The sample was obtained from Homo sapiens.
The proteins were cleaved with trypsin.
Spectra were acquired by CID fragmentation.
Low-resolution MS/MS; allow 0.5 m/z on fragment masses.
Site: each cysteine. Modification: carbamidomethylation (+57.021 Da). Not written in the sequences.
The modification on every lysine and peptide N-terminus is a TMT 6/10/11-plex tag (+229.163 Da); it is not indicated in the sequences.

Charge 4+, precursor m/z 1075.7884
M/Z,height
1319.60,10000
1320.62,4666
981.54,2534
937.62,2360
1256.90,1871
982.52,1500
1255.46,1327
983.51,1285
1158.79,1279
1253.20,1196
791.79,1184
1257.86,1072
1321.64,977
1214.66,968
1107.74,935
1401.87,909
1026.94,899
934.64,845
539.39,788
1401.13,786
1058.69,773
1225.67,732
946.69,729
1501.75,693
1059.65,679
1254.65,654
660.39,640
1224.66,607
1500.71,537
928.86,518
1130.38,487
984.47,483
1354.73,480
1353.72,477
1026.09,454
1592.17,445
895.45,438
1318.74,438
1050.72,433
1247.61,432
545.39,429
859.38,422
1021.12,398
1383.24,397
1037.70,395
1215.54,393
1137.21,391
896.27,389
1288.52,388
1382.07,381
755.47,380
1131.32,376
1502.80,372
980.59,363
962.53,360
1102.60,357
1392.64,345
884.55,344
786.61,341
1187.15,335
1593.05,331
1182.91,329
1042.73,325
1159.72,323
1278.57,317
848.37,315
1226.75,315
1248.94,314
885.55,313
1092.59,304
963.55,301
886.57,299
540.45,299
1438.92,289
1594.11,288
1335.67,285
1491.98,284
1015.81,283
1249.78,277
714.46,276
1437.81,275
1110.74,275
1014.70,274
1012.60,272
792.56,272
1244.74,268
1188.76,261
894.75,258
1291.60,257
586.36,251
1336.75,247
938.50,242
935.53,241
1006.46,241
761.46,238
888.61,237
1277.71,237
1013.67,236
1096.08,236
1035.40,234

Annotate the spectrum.
539.39 = y2 +YK; 755.47 = y4 +TD; 884.55 = y5 +E; 981.54 = y6 +P; 1319.60 = y9 +SNH; 791.79 = y17+++; 545.39 = b3 +SID; 761.46 = b5 +DT; 848.37 = b6 +S; 962.53 = b7 +N; 1224.66 = b9 +FD; 1353.72 = b10 +E; 1500.71 = b11 +F; 1256.90 = b18++; 934.64 = a7 or y21+++; 1214.66 = y8-H2O or y28+++; 540.45 = y2 isotope; 982.52 = y6 isotope; 1320.62 = y9 isotope; 1354.73 = b10 isotope

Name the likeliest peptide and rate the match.
#1 SIDDTSNFDEFPESDILKPTVATSNHPETDYK (prob. 99%)

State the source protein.
Serine/threonine-protein kinase 38 (STK38, Q15208), residues 403 to 434.

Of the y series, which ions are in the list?
y2, y4, y5, y6, y9 and y17.

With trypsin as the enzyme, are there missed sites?
Zero missed sites.